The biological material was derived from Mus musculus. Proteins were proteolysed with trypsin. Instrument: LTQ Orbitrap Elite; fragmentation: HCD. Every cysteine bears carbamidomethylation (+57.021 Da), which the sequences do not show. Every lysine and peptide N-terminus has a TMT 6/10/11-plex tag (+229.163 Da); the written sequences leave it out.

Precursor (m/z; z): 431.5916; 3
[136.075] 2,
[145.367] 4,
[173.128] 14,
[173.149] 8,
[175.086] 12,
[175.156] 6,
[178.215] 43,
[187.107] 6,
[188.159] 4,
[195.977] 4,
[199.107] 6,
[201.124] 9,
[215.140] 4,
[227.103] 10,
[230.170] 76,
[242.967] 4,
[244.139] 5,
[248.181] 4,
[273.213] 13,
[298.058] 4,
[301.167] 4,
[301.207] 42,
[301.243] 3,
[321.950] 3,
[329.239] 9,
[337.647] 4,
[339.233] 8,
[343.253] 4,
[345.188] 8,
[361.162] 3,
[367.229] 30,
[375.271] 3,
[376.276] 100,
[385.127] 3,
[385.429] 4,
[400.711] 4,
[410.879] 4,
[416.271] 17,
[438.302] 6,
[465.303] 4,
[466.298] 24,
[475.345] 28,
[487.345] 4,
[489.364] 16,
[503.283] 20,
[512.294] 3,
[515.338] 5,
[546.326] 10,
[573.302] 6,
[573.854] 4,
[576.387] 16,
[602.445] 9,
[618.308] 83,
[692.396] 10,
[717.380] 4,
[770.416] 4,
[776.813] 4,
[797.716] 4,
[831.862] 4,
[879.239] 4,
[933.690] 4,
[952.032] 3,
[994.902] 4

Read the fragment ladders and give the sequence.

Precursor: m/z 431.5916; charge: 3+; neutral mass: 1291.753 Da.

y ions: C-terminus first, starting mass water plus a proton (19.018):
y1 376.276: +357.258 = K(+229.16)
y2 475.345: +99.069 = V
y3 576.387: +101.042 = T
Gap between the last y ion and the whole peptide (MH+): 716.37 = residues left unassigned

b series read N-terminus first; origin at a proton (1.007):
b1 301.207: +300.200 = A with the terminal +229.16
b 503.283: +202.076 = a gap, perhaps A + M, or D + S, or T + T
b 618.308: +115.025 = D
b 717.380: +99.072 = V
From the last b ion to the whole peptide (MH+, less water): 557.37 = residues left unassigned

The steps fix A[202.076 Da]DVTVK, where a mass stands for residues that they leave open.

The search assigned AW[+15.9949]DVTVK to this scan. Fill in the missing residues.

The gap of 202.076 is W[+15.9949], calculated 202.074.
Calculated mass 1291.754 Da; observed 1291.753 Da.

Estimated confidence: strong, 90%
Identified fragments:
| m/z | ion |
|---|---|
| 376.28 | y1 |
| 618.31 | b3 |
| 230.17 | cleaved tag |
| 301.21 | b1 |
| 475.35 | y2 |
| 503.28 | b2 |
| 576.39 | y3 |
| 273.21 | a1 |
| 717.38 | b4 |